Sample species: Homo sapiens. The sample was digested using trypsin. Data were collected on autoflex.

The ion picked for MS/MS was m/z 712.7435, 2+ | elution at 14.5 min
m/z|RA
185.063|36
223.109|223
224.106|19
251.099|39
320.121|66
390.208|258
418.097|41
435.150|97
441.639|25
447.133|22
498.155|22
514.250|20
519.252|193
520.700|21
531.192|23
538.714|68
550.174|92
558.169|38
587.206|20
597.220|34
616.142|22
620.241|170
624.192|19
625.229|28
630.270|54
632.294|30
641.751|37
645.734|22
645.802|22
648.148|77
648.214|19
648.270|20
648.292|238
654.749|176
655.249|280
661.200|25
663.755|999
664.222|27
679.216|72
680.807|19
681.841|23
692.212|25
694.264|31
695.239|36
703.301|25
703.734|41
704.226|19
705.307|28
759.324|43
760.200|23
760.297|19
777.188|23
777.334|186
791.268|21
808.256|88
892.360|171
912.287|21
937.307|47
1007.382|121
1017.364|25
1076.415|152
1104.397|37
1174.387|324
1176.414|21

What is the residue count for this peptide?
Residue count: 11.

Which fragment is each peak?
ion	m/z
a2	223.109
b2	251.099
b3-H3PO4	320.121
y3	390.208
b3	418.097
b4-H3PO4	435.150
y4	519.252
y9-H3PO4++	538.714
b5-H3PO4	550.174
y10-H3PO4++	620.241
b5	648.148
y5	648.292
parent-H3PO4++	663.755
b6-H3PO4	679.216
parent-H2O++	703.734
parent-NH3++	704.226
y6-H2O	759.324
y6-NH3	760.297
b6	777.188
y6	777.334
b7-H3PO4	808.256
y7	892.360
b8-H3PO4	937.307
y8	1007.382
y9-H3PO4	1076.415
y9	1174.387

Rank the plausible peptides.
* SYS[+79.9663]DDEEETNR: very strong, 99%

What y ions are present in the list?
y3, y4, y5, y6, y7, y8 and y9.

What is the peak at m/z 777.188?
The identity of the m/z 777.188 peak is b6: the first 6 residues (SYSDDE), charge 1+.

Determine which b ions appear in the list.
b2, b3, b5 and b6.